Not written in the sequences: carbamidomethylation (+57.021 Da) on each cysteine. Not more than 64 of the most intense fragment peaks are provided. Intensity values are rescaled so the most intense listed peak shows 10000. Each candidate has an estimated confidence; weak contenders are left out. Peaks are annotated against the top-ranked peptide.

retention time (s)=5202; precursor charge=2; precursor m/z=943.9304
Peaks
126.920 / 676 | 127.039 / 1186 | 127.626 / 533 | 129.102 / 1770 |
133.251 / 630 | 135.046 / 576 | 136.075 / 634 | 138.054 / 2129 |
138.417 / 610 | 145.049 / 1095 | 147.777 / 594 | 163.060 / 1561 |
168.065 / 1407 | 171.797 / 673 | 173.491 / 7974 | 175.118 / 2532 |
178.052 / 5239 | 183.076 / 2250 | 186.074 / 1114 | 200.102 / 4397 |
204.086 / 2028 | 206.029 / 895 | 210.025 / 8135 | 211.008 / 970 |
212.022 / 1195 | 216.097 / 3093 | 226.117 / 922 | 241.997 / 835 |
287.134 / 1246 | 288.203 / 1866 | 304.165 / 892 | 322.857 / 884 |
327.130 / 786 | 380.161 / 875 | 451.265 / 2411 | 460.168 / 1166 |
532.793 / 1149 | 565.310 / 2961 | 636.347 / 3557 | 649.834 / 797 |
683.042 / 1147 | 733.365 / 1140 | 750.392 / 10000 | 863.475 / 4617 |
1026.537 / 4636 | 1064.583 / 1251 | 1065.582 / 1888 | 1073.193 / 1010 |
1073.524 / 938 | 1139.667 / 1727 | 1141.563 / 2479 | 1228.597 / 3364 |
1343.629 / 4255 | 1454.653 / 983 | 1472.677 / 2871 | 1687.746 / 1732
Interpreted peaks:
immonium Y: 136.075
y1: 175.118
b2-NH3: 183.076
b2: 200.102
internal QS: 216.097
b3: 287.134
y2: 288.203
y3: 451.265
internal SQED: 460.168
y4: 565.310
y5: 636.347
y6-NH3: 733.365
y6: 750.392
y7: 863.475
y8: 1026.537
y9: 1141.563
y10: 1228.597
y11: 1343.629
y12-H2O: 1454.653
y12: 1472.677
y14: 1687.746
Assignment: AQSQEDSDYINANYIR
Match confidence: near certain, 99%
Modified residues: none | Formula: C79H119N23O31 | Calculated mass: 1885.8442 Da | Share of listed intensity explained: 53% | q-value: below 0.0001 | From protein: Tyrosine-protein phosphatase non-receptor type 7 (Ptpn7, Q8BUM3) | Taxon: Mus musculus

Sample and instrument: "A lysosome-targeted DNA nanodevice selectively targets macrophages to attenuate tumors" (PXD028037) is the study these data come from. The sample under study is from Mus musculus. Digest: trypsin. Spectra were acquired by HCD fragmentation; the instrument was Orbitrap Fusion Lumos.